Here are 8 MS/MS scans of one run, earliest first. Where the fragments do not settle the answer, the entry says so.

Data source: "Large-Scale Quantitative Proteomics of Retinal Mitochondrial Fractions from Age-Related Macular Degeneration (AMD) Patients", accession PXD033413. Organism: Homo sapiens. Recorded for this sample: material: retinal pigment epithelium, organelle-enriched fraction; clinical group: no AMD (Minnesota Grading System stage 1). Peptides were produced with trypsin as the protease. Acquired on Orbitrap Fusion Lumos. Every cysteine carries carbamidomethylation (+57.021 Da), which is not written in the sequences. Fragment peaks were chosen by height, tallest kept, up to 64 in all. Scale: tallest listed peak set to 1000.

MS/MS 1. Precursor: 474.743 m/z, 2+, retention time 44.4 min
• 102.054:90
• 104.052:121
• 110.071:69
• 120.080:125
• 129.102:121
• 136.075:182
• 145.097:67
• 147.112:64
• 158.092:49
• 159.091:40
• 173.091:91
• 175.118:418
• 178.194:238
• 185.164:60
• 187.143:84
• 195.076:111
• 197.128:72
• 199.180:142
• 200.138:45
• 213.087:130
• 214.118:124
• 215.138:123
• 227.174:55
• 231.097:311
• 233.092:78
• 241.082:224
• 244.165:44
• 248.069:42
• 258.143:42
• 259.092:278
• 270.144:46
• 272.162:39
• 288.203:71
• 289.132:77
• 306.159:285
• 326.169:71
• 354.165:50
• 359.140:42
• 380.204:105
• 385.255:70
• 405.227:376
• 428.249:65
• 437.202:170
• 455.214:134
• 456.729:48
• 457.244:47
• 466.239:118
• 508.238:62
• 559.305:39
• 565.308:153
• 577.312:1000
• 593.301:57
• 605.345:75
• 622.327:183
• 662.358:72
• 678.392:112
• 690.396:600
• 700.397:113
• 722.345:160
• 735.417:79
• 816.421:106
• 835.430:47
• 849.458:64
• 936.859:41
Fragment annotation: a1 at 102.054; M immonium at 104.052; int. TA-CO at 145.097; y1-NH3 at 158.092; int. TA at 173.091; y1 at 175.118; int. LT-CO at 187.143; int. LT-H2O at 197.128; int. LT at 215.138; a2 at 231.097; b2-H2O at 241.082; b2 at 259.092; int. TAV at 272.162; y2-NH3 at 289.132; y2 at 306.159; b3-H2O at 354.165; y3 at 405.227; b4-H2O at 455.214; y5-H2O at 559.305; y5 at 577.312; y6 at 690.396
First choice: EELTAVMR, high
Cleavages seen: 5 of 7

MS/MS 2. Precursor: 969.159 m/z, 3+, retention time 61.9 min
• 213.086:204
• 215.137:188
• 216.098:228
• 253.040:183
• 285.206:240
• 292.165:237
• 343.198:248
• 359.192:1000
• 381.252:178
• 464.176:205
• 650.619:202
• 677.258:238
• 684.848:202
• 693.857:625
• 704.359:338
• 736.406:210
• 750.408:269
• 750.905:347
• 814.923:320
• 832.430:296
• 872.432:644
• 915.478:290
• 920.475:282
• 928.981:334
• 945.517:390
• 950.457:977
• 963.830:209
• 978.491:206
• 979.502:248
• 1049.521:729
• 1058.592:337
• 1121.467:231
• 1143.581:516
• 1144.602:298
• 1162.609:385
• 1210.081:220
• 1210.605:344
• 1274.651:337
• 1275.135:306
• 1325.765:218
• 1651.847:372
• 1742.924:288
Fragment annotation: int. PD at 213.086; b2 at 285.206; int. YK at 292.165; y3 at 359.192; b14-H2O(2+) at 684.848; b14(2+) at 693.857; b15(2+) at 750.408; b15(2+)+i at 750.905; b16(2+) at 814.923; b17(2+) at 872.432; b18-NH3(2+) at 920.475; b18(2+) at 928.981; y9 at 950.457; y10 at 1049.521; b12 at 1143.581; y11-H2O at 1144.602; y11 at 1162.609; b24(2+) at 1210.081
First choice: RKPIAGGGGFSDKDLEDIVGGGEYKPDK, fairly high
Cleavages seen: 10 of 27 | From protein: CD99 antigen-like protein 2 (CD99L2, Q8TCZ2) | Protein's organism: Homo sapiens

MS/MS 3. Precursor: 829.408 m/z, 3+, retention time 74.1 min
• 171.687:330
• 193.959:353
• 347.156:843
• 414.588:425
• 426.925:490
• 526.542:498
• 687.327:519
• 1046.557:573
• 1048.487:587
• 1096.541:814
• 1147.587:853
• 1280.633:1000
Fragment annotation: y4 at 347.156; y8 at 687.327; b10 at 1048.487; b11 at 1147.587
First choice: RIADYEAASAVPGVAAEQPGVSPSGS, low

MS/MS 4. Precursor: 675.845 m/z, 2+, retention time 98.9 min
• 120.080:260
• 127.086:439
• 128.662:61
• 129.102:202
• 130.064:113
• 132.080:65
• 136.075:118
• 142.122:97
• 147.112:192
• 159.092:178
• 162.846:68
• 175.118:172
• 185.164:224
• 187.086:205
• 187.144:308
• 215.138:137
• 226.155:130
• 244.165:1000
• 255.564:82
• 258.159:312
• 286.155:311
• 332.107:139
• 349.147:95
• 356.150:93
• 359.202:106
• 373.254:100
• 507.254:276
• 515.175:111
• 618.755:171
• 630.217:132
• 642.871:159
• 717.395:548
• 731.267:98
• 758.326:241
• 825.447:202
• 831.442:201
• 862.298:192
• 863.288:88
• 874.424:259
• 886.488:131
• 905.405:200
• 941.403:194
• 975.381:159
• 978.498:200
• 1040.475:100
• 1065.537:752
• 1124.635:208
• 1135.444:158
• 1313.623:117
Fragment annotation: F immonium at 120.080; y1-H2O at 129.102; y1 at 147.112; W immonium at 159.092; a2 at 258.159; b2 at 286.155; int. SFN at 349.147; y6(2+) at 359.202; y4 at 507.254; y6 at 717.395; y7 at 831.442; y8 at 978.498; y9 at 1065.537
First choice: VWSFNPIMQTK, high
Cleavages seen: 6 of 10 | From protein: WD repeat-containing protein 91 (WDR91, A4D1P6) | Protein's organism: Homo sapiens

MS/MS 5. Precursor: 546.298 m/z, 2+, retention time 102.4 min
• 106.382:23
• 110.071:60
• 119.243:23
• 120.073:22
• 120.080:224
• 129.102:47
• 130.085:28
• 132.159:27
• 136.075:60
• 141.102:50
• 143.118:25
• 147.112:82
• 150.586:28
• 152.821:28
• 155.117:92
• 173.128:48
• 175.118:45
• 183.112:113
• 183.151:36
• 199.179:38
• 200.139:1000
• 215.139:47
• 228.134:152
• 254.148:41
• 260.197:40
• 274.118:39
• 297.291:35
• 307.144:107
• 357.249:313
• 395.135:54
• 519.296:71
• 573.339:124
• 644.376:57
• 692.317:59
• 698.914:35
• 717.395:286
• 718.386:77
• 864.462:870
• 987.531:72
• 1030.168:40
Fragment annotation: F immonium at 120.080; y1-H2O at 129.102; y1-NH3 at 130.085; y1 at 147.112; a2 at 200.139; b2 at 228.134; y2 at 260.197; y3 at 357.249; int. FSC at 395.135; y6 at 717.395; y7 at 864.462
First choice: NIFSCLPLK, high
Cleavages seen: 5 of 8 | From protein: Epoxide hydrolase 4 (EPHX4, Q8IUS5) | Protein's organism: Homo sapiens

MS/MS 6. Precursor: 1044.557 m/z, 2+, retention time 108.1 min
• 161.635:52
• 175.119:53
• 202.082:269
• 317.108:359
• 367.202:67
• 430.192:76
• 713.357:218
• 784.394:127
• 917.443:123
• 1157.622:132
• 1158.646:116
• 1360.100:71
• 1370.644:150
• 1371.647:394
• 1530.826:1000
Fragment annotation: y1 at 175.119; b2 at 202.082; b3 at 317.108; b4 at 430.192; y6 at 713.357; y7 at 784.394; y10 at 1157.622; y13 at 1530.826
First choice: NSDLKPYIIFIAPPSQER, fairly high
Cleavages seen: 8 of 17 | From protein: Protein PALS1 (PALS1, Q8N3R9) | Protein's organism: Homo sapiens

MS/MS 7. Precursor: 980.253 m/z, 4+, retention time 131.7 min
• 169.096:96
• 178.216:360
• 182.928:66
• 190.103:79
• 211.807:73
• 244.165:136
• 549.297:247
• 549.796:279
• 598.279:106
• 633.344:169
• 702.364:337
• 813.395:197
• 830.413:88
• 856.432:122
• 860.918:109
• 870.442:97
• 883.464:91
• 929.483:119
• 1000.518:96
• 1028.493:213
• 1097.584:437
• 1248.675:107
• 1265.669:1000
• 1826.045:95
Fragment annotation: int. PA at 169.096; y10(2+) at 549.297; y10(2+)+i at 549.796; int. PTEAAQ at 598.279; y12(2+) at 633.344; y6 at 702.364; b17(2+) at 813.395; y7 at 830.413; b9 at 856.432; b18-H2O(2+) at 860.918; y8 at 929.483; y9 at 1000.518; b11 at 1028.493; y10 at 1097.584; y12 at 1265.669
First choice: QKGDTPASATAPTEAAQIISAAGDTLSVPAPAVQPEESLK, low

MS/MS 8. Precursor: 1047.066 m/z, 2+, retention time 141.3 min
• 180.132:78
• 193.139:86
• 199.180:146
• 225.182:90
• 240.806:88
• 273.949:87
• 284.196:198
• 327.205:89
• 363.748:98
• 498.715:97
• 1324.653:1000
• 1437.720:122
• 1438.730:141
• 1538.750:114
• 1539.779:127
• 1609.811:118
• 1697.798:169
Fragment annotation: a2 at 199.180; b3 at 284.196; y11 at 1324.653; y12 at 1437.720; y12+i at 1438.730; b15-H2O at 1539.779; y14 at 1609.811
First choice: LIGLSATLPNYEDVATFLR, low